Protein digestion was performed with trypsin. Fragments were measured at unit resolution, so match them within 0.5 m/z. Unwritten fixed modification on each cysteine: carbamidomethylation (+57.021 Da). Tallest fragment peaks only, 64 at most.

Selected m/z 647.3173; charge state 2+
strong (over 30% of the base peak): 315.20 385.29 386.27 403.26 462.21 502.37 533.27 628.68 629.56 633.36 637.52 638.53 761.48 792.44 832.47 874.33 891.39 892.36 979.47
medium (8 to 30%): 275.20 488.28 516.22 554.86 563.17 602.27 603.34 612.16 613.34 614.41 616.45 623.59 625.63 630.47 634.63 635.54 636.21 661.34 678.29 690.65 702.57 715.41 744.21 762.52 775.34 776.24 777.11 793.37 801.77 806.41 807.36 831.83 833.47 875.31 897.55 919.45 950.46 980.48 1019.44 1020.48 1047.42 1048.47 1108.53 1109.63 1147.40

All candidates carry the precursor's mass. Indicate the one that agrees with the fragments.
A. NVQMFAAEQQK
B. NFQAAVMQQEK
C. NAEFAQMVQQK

It is C, NAEFAQMVQQK. How many b and y ions match? 7 for A, 3 for B and 17 for C.

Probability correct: 99%
Peak identities:
| m/z | ion |
|---|---|
| 891.39 | b8+ |
| 638.53 | parent-H2O++ |
| 979.47 | y8+ |
| 832.47 | y7+ |
| 403.26 | y3+ |
| 761.48 | y6+ |
| 633.36 | y5+ |
| 502.37 | y4+ |
| 892.36 | b8+ M+1 |
| 385.29 | y3-H2O+ |
| 792.44 | b7+ |
| 315.20 | b3+ |
| 462.21 | b4+ |
| 533.27 | b5+ |
| 554.86 | y9++ |
| 980.48 | y8+ M+1 |
| 1108.53 | y9+ |
| 1019.44 | b9+ |
| 1147.40 | b10+ |
| 833.47 | y7+ M+1 |
| 775.34 | b7-NH3+ |
| 762.52 | y6+ M+1 |
| 275.20 | y2+ |
| 793.37 | b7+ M+1 |
| 516.22 | b5-NH3+ |
| 661.34 | b6+ |
| 1109.63 | y9+ M+1 |
| 1020.48 | b9+ M+1 |